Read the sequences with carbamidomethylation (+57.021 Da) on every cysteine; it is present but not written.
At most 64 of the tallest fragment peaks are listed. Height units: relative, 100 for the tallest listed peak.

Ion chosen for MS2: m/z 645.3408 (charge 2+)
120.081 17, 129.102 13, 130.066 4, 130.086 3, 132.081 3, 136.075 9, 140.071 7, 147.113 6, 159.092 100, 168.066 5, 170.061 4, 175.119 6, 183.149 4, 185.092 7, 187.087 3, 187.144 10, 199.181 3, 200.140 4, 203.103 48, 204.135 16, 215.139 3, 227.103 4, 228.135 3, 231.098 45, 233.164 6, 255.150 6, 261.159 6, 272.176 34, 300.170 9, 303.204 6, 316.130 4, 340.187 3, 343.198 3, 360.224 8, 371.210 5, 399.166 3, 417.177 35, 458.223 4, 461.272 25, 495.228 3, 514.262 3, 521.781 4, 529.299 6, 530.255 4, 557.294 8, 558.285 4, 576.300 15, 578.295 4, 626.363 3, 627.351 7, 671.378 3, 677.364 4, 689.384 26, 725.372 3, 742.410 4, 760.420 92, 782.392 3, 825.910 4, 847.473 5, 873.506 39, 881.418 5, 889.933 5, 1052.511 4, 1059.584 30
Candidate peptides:
* TEWIALDTGVGK (0.99)
Theoretical neutral mass: 1288.6663 Da | Share of listed intensity explained: 75% | From protein: N-acetylmuramoyl-L-alanine amidase (pglyrp2, A0A8P4G1N3) | Measured neutral mass: 1288.667 Da
Annotation:
- y1-H2O, 129.102
- y1-NH3, 130.086
- y1, 147.113
- immonium W, 159.092
- a2, 203.103
- y2, 204.135
- b2, 231.098
- int(WI-CO), 272.176
- int(WI), 300.170
- y3, 303.204
- int(EW), 316.130
- y4-NH3, 343.198
- y4, 360.224
- int(WIA), 371.210
- b3-H2O, 399.166
- b3, 417.177
- y5, 461.272
- y10-NH3^2, 521.781
- y6-H2O, 558.285
- y6, 576.300
- y7-H2O, 671.378
- y7, 689.384
- y8-H2O, 742.410
- y8, 760.420
- y9, 873.506
- y10, 1059.584

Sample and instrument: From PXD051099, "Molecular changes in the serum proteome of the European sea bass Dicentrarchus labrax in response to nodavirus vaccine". In terms of species, the sample is from Dicentrarchus labrax. Sample conditions: material: blood serum. Proteolytic enzyme: trypsin. Spectra were acquired on Orbitrap Exploris 480.